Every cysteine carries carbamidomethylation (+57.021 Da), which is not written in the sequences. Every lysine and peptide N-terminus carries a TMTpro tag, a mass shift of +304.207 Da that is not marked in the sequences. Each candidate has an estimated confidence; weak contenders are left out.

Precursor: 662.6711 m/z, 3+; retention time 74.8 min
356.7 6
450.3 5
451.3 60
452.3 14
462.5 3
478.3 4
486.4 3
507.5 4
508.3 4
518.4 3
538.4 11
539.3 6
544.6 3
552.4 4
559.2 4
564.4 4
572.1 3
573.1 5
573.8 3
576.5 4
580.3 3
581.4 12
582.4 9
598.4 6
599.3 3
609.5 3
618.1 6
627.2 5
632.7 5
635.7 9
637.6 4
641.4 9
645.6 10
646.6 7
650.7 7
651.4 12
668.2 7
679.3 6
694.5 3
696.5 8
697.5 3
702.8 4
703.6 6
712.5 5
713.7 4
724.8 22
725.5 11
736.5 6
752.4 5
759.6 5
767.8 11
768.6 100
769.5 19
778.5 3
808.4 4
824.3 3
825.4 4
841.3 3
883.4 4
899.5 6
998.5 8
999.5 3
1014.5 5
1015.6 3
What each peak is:
- 451.3: y1+ +K
- 582.4: y2+ +M
- 696.5: y3+ +N
- 825.4: y4+ +E
- 767.8: y11++
- 580.3: b3+ +M[+15.9949]AG
- 752.4: b5+ +TA
- 899.5: b6+ +F
- 1014.5: b7+ +D
- 581.4: b8++ +F
- 768.6: b11++ +ENM
- 808.4: y4-NH3+
- 697.5: y3+ M+1
- 1015.6: b7+ M+1
Interpretation: M[+15.9949]AGTAFDFENMK 99%
Formula: C75[13C]14H138N16[15N]4O26S2 | Explained intensity: 44% | Bonds covered: 9 of 11 | Source protein: Rab GDP dissociation inhibitor alpha (GDI1, P31150) | Protein positions: 424-435

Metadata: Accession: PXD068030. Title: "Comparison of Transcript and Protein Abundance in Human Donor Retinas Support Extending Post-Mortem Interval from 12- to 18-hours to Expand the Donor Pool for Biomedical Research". Species of origin: Homo sapiens. The peptides result from digestion with trypsin. How were the spectra acquired? On Orbitrap Eclipse, using CID. Fragment tolerance: 0.5 m/z.